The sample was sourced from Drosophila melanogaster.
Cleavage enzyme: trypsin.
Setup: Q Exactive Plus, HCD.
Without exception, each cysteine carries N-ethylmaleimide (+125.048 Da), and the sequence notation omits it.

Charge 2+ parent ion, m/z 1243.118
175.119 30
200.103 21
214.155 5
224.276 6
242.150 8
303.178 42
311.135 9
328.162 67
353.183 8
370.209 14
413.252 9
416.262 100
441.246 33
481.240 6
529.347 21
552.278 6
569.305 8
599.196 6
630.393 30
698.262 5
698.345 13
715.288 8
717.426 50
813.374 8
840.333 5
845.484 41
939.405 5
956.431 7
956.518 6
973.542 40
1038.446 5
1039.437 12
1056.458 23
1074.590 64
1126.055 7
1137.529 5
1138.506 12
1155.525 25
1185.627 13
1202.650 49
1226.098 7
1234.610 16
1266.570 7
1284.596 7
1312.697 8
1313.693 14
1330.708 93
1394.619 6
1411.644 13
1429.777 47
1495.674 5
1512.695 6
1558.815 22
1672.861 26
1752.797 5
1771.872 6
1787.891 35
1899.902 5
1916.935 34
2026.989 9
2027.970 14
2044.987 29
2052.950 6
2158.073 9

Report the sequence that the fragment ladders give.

Precursor m/z = 1243.118, charge = 2+, neutral mass = 2484.221 Da.

From a start of water plus a proton (19.018), the y ions read from the C-terminal end:
y1 175.119: +156.101 = R
y2 303.178: +128.059 = Q
y3 416.262: +113.084 = L/I
y4 529.347: +113.085 = L/I
y5 630.393: +101.046 = T
y6 717.426: +87.033 = S
y7 845.484: +128.058 = Q
y8 973.542: +128.058 = Q
y9 1074.590: +101.048 = T
y10 1202.650: +128.060 = Q
y11 1330.708: +128.058 = Q
y12 1429.777: +99.069 = V
y13 1558.815: +129.038 = E
y14 1672.861: +114.046 = N
y15 1787.891: +115.030 = D
y16 1916.935: +129.044 = E
y17 2044.987: +128.052 = Q
y18 2158.073: +113.086 = L/I
End of the y ladder to MH+: 327.16 = an unresolved gap

b-ion series, N-terminus onward, starting at 1.007 (a proton):
b2 200.103: +199.096 = a gap that may be A + Q (this step gives no order)
b3 328.162: +128.059 = Q
b4 441.246: +113.084 = L/I
b5 569.305: +128.059 = Q
b6 698.345: +129.040 = E
b7 813.374: +115.029 = D
b9 1056.458: +243.084 = a gap that may be D + Q, or E + N, or G + W (this step gives no order)
b10 1155.525: +99.067 = V
b12 1411.644: +256.119 = a gap consistent with Q + Q
b13 1512.695: +101.051 = T

Reading, N- to C-terminus: {199.096}QLQEDNEVQQTQQSTLLQR (unresolved stretches are given as masses). Mass does not tell L from I, so L stands for either.

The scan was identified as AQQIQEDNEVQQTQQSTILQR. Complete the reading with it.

199.096: AQ, 199.096 by calculation
The whole peptide comes to 2484.220 Da, against 2484.221 measured.

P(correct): 99%
Matched peaks:
175.119	y(1)
200.103	b(2)
214.155	internal-QI-CO
242.150	internal-QI
303.178	y(2)
311.135	b(3)-NH3
328.162	b(3)
370.209	internal-QQI
413.252	a(4)
416.262	y(3)
441.246	b(4)
529.347	y(4)
552.278	b(5)-NH3
569.305	b(5)
630.393	y(5)
698.345	b(6)
717.426	y(6)
813.374	b(7)
845.484	y(7)
956.518	y(8)-NH3
973.542	y(8)
1038.446	b(9)-H2O
1039.437	b(9)-NH3
1056.458	b(9)
1074.590	y(9)
1138.506	b(10)-NH3
1155.525	b(10)
1185.627	y(10)-NH3
1202.650	y(10)
1234.610	precursor-NH3++
1266.570	b(11)-NH3
1312.697	y(11)-H2O
1313.693	y(11)-NH3
1330.708	y(11)
1394.619	b(12)-NH3
1411.644	b(12)
1429.777	y(12)
1495.674	b(13)-NH3
1512.695	b(13)
1558.815	y(13)
1672.861	y(14)
1787.891	y(15)
1899.902	y(16)-NH3
1916.935	y(16)
2026.989	y(17)-H2O
2027.970	y(17)-NH3
2044.987	y(17)
2052.950	b(18)-NH3
2158.073	y(18)